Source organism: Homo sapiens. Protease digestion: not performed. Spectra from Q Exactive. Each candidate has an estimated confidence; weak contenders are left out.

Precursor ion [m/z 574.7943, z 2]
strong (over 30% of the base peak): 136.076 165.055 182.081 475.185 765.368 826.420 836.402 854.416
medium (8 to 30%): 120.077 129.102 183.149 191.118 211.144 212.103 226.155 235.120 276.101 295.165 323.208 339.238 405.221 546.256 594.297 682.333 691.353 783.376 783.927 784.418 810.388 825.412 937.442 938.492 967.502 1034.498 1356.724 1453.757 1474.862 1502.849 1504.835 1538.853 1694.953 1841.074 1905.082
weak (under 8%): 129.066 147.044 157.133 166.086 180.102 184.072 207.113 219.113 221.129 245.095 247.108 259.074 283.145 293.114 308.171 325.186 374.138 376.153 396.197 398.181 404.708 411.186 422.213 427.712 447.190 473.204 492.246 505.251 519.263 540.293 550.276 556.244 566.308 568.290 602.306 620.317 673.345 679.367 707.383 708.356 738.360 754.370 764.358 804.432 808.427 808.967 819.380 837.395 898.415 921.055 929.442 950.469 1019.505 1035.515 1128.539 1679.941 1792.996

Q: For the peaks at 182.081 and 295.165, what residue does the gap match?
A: The step is 113.084; leucine or isoleucine (L/I) has residue mass 113.084 and matches it.

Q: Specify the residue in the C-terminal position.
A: Tyrosine [Y].

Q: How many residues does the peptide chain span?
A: Residues: 10.

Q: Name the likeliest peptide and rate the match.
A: {"YPHGINTAIY": "secure"}

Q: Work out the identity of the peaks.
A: 854.416 -> b8+, 836.402 -> b8-H2O+, 136.076 -> imm(Y), 182.081 -> y1+, 765.368 -> b7-H2O+, 826.420 -> a8+, 967.502 -> b9+, 783.376 -> b7+, 295.165 -> y2+, 682.333 -> b6+, 568.290 -> b5+, 398.181 -> b3+, 620.317 -> int(PHGINT), 837.395 -> b8-NH3+, 950.469 -> b9-NH3+, 308.171 -> int(HGI), 427.712 -> b8++, 550.276 -> b5-H2O+, 540.293 -> a5+, 422.213 -> int(HGIN)

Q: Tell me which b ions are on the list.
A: b3, b5, b6, b7, b8 and b9.